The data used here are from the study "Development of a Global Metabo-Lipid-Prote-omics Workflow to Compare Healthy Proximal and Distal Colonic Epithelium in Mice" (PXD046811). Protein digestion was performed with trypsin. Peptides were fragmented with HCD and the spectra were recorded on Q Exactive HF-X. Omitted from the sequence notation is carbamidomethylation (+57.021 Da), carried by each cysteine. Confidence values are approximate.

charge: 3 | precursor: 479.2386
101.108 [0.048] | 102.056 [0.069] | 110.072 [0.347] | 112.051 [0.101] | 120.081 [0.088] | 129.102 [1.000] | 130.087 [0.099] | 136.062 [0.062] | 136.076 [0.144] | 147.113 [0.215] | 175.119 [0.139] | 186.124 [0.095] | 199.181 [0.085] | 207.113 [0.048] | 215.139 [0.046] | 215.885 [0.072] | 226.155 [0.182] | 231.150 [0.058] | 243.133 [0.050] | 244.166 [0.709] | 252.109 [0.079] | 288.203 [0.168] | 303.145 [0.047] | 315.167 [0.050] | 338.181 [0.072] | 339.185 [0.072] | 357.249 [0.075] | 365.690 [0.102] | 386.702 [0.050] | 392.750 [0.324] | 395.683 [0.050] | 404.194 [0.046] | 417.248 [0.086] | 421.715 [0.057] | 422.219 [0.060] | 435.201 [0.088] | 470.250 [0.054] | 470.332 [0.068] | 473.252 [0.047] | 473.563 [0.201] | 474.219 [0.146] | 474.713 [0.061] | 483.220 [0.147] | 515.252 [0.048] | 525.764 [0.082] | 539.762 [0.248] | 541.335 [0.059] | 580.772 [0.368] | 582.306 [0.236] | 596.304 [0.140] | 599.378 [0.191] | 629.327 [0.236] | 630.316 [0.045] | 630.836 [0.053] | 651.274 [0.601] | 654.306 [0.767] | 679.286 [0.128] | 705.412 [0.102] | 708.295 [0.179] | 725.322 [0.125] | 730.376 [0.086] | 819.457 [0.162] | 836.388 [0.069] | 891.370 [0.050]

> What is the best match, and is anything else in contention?
KFMERDPDELR - 99%

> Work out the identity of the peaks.
m/z 654.306: y10++
m/z 580.772: y9++
m/z 629.327: y5
m/z 473.563: precursor-NH3+++
m/z 288.203: y2
m/z 175.119: y1
m/z 120.081: immonium F
m/z 417.248: y3
m/z 102.056: immonium E
m/z 315.167: y5++
m/z 395.683: b6-NH3++
m/z 101.108: a1
m/z 515.252: y8++
m/z 404.194: b6++
Another precursor seems to contribute: YRDTDGKELLPK (3+), giving y1 147.113, y2 244.166, y3 357.249, b3 435.201, y4 470.332, y5 599.378, b5 651.274, b6 708.295, b7 836.388